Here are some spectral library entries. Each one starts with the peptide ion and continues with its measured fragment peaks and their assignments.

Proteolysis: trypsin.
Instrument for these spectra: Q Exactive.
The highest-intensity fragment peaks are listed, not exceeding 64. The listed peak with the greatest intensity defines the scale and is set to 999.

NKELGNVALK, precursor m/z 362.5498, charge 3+
[
[102.056,72] <immonium E>;
[120.082,67];
[127.051,53];
[129.103,898] <y1-H2O>;
[130.087,685] <y1-NH3>;
[136.076,194];
[139.087,71];
[141.103,174];
[143.118,52] <int LG-CO>;
[147.113,999] <y1>;
[152.071,58];
[157.134,290] <int AL-CO>;
[167.082,45];
[169.098,146];
[171.114,75] <int LG>;
[175.119,45];
[181.097,71];
[184.108,53];
[185.128,57] <int AL>;
[186.088,48];
[195.114,47];
[198.124,43];
[209.093,173];
[215.140,43];
[226.119,384] <b2-NH3>;
[240.134,76];
[242.186,60] <y2-H2O>;
[243.147,165] <b2>;
[249.161,40];
[251.047,44];
[260.197,549] <y2>;
[268.130,112];
[271.141,53] <int GNV>;
[278.114,79];
[285.157,85] <int LGN>;
[295.141,48];
[296.125,43];
[297.156,117];
[319.140,48];
[320.125,42];
[325.152,113];
[331.235,499] <y3>;
[337.152,82];
[338.136,41];
[343.136,136];
[349.152,42];
[354.178,125] <b3-H2O>;
[355.161,71] <b3-NH3>;
[371.239,99];
[372.188,274] <b3>;
[381.212,58];
[393.251,79];
[410.240,36];
[427.230,90];
[430.303,105] <y4>;
[438.237,72];
[510.295,87];
[525.271,49] <b5-NH3>;
[542.294,113] <b5>;
[584.344,102] <y6-NH3>;
[616.310,70];
[639.313,36] <b6-NH3>;
[656.336,45] <b6>;
[699.299,65]
]
Confidence in the match: 99%

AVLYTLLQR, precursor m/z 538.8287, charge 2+
[
[101.072,39] <immonium Q>;
[102.056,34];
[120.081,226];
[129.102,66];
[136.076,491] <immonium Y>;
[136.380,26];
[143.118,959] <a2>;
[147.113,29];
[171.113,660] <b2>;
[173.128,24];
[175.120,374] <y1>;
[178.053,91];
[187.144,43] <int TL-CO>;
[192.645,23];
[196.144,55];
[197.128,34] <int TL-H2O>;
[201.123,30];
[210.026,585];
[215.140,38] <int TL>;
[222.234,34];
[239.175,28];
[242.151,62] <int LQ>;
[243.145,23];
[247.109,27] <int YT-H2O>;
[249.160,192] <int LY-CO>;
[265.119,47] <int YT>;
[277.156,76] <int LY>;
[284.197,103] <b3>;
[286.151,116] <y2-NH3>;
[299.062,28];
[303.180,68] <y2>;
[313.225,28];
[331.210,40];
[360.192,190] <int LYT-H2O>;
[378.202,76] <int LYT>;
[399.234,52] <y3-NH3>;
[416.261,136] <y3>;
[442.719,84];
[529.346,219] <y4>;
[630.393,850] <y5>;
[775.447,56] <y6-H2O>;
[776.440,71];
[793.460,999] <y6>;
[906.539,895] <y7>
]
Confidence in the match: 99%

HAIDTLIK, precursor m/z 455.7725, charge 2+
[
[110.072,999] <immonium H>;
[113.035,51];
[120.081,200];
[127.050,22];
[129.066,216];
[129.102,413] <y1-H2O>;
[130.087,357] <y1-NH3>;
[136.076,132];
[136.086,68];
[144.076,23];
[147.113,415] <y1>;
[157.133,46] <int AI-CO>;
[164.082,37];
[171.076,113];
[175.119,145];
[181.061,64];
[181.109,260] <a2>;
[183.149,432];
[185.128,53] <int AI>;
[187.144,24] <int TL-CO>;
[199.071,51] <int DT-H2O>;
[209.103,481] <b2>;
[211.144,58];
[212.103,118];
[215.139,26] <int TL>;
[216.098,233];
[217.082,29] <int DT>;
[229.118,25] <int ID>;
[239.088,113];
[243.145,48];
[257.160,23];
[260.196,135] <y2>;
[277.166,32];
[291.134,30];
[304.178,134] <b3-H2O>;
[311.172,74];
[312.155,85] <int IDT-H2O>;
[322.187,125] <b3>;
[330.165,71] <int IDT>;
[344.937,70];
[362.946,24];
[378.927,38];
[383.192,90];
[401.202,36] <int AIDT>;
[425.244,56];
[437.215,127] <b4>;
[444.174,24];
[468.259,180];
[474.334,27] <y4>;
[485.284,834];
[494.239,27];
[496.272,28];
[520.253,229] <b5-H2O>;
[538.261,240] <b5>;
[598.366,63];
[605.338,23];
[606.332,27];
[623.349,38] <a6>;
[633.338,141] <b6-H2O>;
[651.343,78] <b6>;
[668.361,32];
[695.421,664];
[773.485,32];
[781.443,38]
]
Confidence in the match: 99%